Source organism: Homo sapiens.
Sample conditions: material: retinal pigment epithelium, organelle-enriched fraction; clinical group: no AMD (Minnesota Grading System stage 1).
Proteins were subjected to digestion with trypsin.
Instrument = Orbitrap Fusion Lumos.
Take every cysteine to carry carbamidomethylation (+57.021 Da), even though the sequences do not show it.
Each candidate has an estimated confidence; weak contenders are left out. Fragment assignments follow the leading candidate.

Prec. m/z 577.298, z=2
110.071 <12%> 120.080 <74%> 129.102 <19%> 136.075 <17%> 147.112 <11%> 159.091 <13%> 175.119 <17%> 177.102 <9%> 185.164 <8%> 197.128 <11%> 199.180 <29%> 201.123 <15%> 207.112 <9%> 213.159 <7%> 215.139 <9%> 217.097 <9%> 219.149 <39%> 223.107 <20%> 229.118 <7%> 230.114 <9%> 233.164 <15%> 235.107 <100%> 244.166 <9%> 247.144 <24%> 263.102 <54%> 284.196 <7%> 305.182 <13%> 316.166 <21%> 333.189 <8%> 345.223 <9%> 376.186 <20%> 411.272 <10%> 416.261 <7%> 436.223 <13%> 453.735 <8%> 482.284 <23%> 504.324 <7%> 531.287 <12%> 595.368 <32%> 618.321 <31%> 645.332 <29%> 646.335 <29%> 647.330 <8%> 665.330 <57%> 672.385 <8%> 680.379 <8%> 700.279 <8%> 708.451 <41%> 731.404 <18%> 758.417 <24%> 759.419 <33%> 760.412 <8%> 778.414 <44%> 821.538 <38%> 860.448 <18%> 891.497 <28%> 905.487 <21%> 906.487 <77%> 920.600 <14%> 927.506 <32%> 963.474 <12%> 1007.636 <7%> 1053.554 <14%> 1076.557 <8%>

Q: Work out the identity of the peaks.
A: y(1) at 147.112, y(3) at 305.182, y(4) at 436.223, y(6) at 665.330, y(7) at 778.414, y(8) at 891.497, b(2) at 263.102, b(3) at 376.186, y(1)-H2O at 129.102, a(2) at 235.107, imm. F at 120.080

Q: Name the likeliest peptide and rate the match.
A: DFLITQMTGK
Assignment confidence: 99%
Further peaks fit a co-eluting peptide: FSVLLLHGIR (2+), giving y(1) at 175.119, y(3) at 345.223, y(4) at 482.284, y(5) at 595.368, y(6) at 708.451, y(7) at 821.538, y(8) at 920.600, y(9) at 1007.636